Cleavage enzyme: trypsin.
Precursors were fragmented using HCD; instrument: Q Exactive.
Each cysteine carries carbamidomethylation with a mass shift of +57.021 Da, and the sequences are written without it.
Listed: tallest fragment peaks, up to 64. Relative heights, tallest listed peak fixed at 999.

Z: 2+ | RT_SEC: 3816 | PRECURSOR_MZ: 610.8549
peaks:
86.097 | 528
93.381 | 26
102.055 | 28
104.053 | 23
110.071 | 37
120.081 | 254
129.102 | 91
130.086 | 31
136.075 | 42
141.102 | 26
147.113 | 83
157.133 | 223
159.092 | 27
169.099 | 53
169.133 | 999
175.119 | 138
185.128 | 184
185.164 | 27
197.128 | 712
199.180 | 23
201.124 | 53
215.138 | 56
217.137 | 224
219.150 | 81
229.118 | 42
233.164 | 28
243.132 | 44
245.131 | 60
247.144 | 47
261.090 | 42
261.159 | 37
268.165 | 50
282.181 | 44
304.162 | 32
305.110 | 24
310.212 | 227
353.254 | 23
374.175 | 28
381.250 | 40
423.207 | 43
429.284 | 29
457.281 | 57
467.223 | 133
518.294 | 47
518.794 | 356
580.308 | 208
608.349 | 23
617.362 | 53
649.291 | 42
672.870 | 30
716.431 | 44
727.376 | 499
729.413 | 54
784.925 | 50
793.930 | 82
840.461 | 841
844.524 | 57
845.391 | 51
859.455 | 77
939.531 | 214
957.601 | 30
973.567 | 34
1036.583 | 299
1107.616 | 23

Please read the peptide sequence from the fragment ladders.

A neutral mass of 1219.695 Da follows from the precursor at m/z 610.8549 with charge 2+.

The y ladder begins at 19.018 (water plus a proton) and is read from the C-terminus:
y1 175.119: +156.101 = R
y2 304.162: +129.043 = E
y3 467.223: +163.061 = Y
y4 580.308: +113.085 = L/I
y5 727.376: +147.068 = F
y6 840.461: +113.085 = L/I
y7 939.531: +99.070 = V
y8 1036.583: +97.052 = P
y9 1107.616: +71.033 = A
End of the y ladder to MH+: 113.09 = L/I

b ladder as read from the N-terminus, with a proton (1.007) as the base:
b2 185.128: +184.121 = a gap (could be A + L/I, in either order)
b3 282.181: +97.053 = P
b4 381.250: +99.069 = V

With a calculated mass of 1219.696 Da, IAPVLFLYER is the matched peptide. Note that the steps do not separate L from I.

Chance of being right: 99%
Peak assignments: immonium L/I 86.10, immonium E 102.06, immonium F 120.08, immonium Y 136.08, int AP-CO 141.10, a2 157.13, int AP 169.10, int PV-CO 169.13, y1 175.12, b2 185.13, int PV 197.13, int LF-CO 233.16, int LF 261.16, int APV 268.17, b3 282.18, y2 304.16, int PVL 310.21, a4 353.25, b4 381.25, int PVLF 457.28, y3 467.22, y8++ 518.79, y4 580.31, y5 727.38, y6 840.46, y7 939.53, y8 1036.58, y9 1107.62